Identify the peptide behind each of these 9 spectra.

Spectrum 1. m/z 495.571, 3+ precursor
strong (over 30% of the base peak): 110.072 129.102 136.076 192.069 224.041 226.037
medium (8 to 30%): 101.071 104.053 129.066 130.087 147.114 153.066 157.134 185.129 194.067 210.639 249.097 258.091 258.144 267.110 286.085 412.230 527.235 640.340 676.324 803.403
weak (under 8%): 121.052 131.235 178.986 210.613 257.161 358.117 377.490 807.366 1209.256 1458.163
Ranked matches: {"QC[+71.0371]LEHYLDHQK": "good"}
Protein: DNA gyrase subunit A (gyrA, P05653)
Neutral mass: 1483.691 Da
Identified fragments:
101.071: a1
110.072: imm H
129.102: y1-H2O
130.087: y1-NH3
136.076: imm Y
147.114: y1
249.097: internal EH-H2O
257.161: y2-H2O
258.144: y2-NH3
267.110: internal EH
286.085: b2-NH3
412.230: y3
527.235: b4-H2O
640.340: y5
803.403: y6

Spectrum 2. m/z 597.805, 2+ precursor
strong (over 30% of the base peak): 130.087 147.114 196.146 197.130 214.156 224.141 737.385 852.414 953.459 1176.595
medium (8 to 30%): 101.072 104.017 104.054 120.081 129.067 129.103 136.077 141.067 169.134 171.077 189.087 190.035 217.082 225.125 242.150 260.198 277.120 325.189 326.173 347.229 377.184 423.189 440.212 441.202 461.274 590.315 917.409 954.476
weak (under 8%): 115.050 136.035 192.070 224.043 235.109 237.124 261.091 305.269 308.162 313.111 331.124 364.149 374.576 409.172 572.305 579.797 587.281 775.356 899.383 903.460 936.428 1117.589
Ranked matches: {"QLTDFENSLK": "firm"}
Cleavages seen: 8 of 9
Protein: Uncharacterized protein YhgE (yhgE, P32399)
Neutral mass: 1193.595 Da
Identified fragments:
101.072: a1
120.081: imm F
129.103: y1-H2O
130.087: y1-NH3
147.114: y1
189.087: internal TD-CO
214.156: a2
217.082: internal TD
224.141: b2-H2O
225.125: b2-NH3
242.150: b2
260.198: y2
277.120: internal FE
325.189: b3-H2O
326.173: b3-NH3
331.124: internal ENS
347.229: y3
364.149: internal TDF
440.212: b4-H2O
441.202: b4-NH3
461.274: y4
572.305: y5-H2O
587.281: b5-H2O
590.315: y5
737.385: y6
852.414: y7
917.409: b8-H2O
936.428: y8-NH3
953.459: y8

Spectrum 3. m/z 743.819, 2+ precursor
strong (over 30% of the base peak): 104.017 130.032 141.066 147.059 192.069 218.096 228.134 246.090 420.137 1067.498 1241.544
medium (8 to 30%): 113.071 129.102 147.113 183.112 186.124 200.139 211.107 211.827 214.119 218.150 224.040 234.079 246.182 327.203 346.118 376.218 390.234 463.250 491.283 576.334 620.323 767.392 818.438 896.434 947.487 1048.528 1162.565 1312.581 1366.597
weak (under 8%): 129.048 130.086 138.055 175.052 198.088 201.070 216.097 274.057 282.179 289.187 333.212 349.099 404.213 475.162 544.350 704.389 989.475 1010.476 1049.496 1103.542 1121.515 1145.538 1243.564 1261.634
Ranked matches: {"C[+71.0371]AC[+71.0371]GNEFETGSVK": "good"}
Protein: Large ribosomal subunit protein bL31 (rpmE, Q03223)
Neutral mass: 1485.623 Da
Identified fragments:
129.102: y1-H2O
130.086: y1-NH3
147.059: a1
147.113: y1
218.096: a2
246.090: b2
246.182: y2
333.212: y3
346.118: internal C[+71.0371]GN
390.234: y4
420.137: b3
475.162: internal C[+71.0371]GNE
491.283: y5
620.323: y6
767.392: y7
896.434: y8
1010.476: y9
1049.496: y10-H2O
1067.498: y10
1241.544: y11
1312.581: y12

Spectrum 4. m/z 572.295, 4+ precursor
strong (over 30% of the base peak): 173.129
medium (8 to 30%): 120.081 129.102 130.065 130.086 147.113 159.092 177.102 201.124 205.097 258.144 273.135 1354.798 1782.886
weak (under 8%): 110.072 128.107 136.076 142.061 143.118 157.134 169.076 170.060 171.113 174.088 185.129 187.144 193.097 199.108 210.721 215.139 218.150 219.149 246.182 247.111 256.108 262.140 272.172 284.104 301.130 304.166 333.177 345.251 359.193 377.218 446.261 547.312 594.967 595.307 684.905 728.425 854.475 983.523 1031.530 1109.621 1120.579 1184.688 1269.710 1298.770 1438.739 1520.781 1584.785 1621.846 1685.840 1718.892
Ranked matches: {"SIGFVPTM(ox)GFLHEGHLTLADK": "firm"}
Cleavages seen: 13 of 20
Protein: Pantothenate synthetase (panC, P52998)
Neutral mass: 2285.151 Da
Identified fragments:
110.072: imm H
120.081: imm F
129.102: y1-H2O
130.086: y1-NH3
143.118: internal IG-CO
147.113: y1
157.134: internal LA-CO
171.113: internal IG
173.129: a2
177.102: internal GF-CO
185.129: internal LA
187.144: internal LT-CO
199.108: internal PT
201.124: b2
205.097: internal GF
215.139: internal LT
258.144: b3
262.140: y2
304.166: internal GFV
333.177: y3
446.261: y4
547.312: y5
594.967: y16+++
595.307: y16+++ M+1
854.475: y8
983.523: y9
1120.579: y10
1520.781: y14-CH4SO
1584.785: y14
1685.840: y15
1718.892: y16-CH4SO
1782.886: y16

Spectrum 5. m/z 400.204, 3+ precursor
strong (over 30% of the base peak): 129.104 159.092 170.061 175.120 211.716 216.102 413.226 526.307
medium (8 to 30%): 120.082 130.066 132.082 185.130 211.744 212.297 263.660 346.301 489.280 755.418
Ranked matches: {"WEGASAAITHR": "good"}
Cleavages seen: 4 of 10
Protein: Molybdopterin synthase catalytic subunit (moaE, O31705)
Neutral mass: 1197.590 Da
Identified fragments:
159.092: imm W
175.120: y1
185.130: internal AI
263.660: y4++
413.226: y3
526.307: y4
755.418: y7

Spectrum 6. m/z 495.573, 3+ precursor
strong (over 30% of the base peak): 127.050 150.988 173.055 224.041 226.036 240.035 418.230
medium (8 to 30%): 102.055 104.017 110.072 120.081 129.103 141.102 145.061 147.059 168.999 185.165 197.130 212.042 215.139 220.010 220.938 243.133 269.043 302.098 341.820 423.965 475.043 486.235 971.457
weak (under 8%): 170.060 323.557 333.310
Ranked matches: {"GDELVC[+71.0371]ELHPSSK": "good"}
Protein: Gamma-glutamyl phosphate reductase (proA, P39821)
Neutral mass: 1483.697 Da
Identified fragments:
102.055: imm E
110.072: imm H
129.103: y1-H2O
145.061: a2
173.055: b2
302.098: b3
418.230: y4
486.235: y8++
971.457: y8

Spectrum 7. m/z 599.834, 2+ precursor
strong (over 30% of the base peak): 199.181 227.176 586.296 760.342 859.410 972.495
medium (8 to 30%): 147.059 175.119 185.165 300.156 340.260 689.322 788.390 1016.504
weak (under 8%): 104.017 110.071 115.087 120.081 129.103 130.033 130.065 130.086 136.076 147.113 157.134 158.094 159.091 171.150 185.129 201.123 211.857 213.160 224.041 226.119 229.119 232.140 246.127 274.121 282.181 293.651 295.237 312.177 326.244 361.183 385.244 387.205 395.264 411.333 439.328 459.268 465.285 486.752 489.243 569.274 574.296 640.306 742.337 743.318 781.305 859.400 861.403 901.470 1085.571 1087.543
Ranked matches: {"IILVC[+71.0371]PQGER": "good"}
Protein: tRNA (guanine-N(1)-)-methyltransferase (trmD, O31741)
Neutral mass: 1197.653 Da
Identified fragments:
158.094: y1-NH3
175.119: y1
185.165: internal LV-CO
199.181: a2
213.160: internal LV
226.119: internal PQ
227.176: b2
246.127: internal VC[+71.0371]-CO
274.121: internal VC[+71.0371]
293.651: y5++
326.244: internal ILV
340.260: b3
361.183: y3
387.205: internal LVC[+71.0371]
411.333: a4
439.328: b4
486.752: y8++
489.243: y4
569.274: y5-NH3
586.296: y5
742.337: y6-H2O
743.318: y6-NH3
760.342: y6
859.410: y7
972.495: y8
1085.571: y9

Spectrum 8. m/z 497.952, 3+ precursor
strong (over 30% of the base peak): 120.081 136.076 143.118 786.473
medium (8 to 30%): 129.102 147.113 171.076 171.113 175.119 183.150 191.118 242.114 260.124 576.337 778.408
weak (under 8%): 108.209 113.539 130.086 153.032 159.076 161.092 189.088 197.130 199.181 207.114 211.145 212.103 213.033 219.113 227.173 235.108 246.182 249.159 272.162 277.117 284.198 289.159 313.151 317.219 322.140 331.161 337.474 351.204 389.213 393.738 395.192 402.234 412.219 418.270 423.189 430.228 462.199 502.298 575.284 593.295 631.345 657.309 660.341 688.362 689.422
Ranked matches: {"GITSAYLPLSATAVK": "firm"}
Cleavages seen: 11 of 14
Protein: Uncharacterized aminotransferase YhxA (yhxA, P33189)
Neutral mass: 1490.834 Da
Identified fragments:
129.102: y1-H2O
130.086: y1-NH3
136.076: imm Y
143.118: a2
147.113: y1
159.076: internal SA
161.092: internal TS-CO
171.076: internal TS-H2O
171.113: b2
183.150: internal LP-CO
189.088: internal TS
207.114: internal AY-CO
211.145: internal LP
235.108: internal AY
242.114: internal TSA-H2O
246.182: y2
260.124: internal TSA
272.162: b3
317.219: y3
322.140: internal SAY
331.161: internal SATA
393.738: y8++
402.234: a5
412.219: b5-H2O
418.270: y4
423.189: internal TSAY
430.228: b5
575.284: b6-H2O
576.337: y6
593.295: b6
688.362: b7-H2O
689.422: y7
786.473: y8

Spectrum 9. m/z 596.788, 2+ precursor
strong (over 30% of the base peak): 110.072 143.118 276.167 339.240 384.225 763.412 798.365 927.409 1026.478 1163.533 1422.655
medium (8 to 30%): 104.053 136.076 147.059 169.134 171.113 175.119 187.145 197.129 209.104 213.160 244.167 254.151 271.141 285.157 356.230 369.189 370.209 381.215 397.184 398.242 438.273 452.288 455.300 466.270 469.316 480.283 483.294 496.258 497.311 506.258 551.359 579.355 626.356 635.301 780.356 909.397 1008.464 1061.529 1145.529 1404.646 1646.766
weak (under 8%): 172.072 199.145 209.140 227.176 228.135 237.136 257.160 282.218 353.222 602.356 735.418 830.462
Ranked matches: {"MGC[+71.0371]DISIASPK": "good"}
Protein: Ornithine carbamoyltransferase (argF, P18186)
Neutral mass: 1191.561 Da
Identified fragments:
104.053: imm M
244.167: y2
384.225: y4-H2O
497.311: y5-H2O
602.356: y6
830.462: y8
1061.529: y10

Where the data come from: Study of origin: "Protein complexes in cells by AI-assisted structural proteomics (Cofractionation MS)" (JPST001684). In terms of species, the sample is from Bacillus subtilis subsp. subtilis str. 168. The digestion used trypsin. Data were collected on Q Exactive.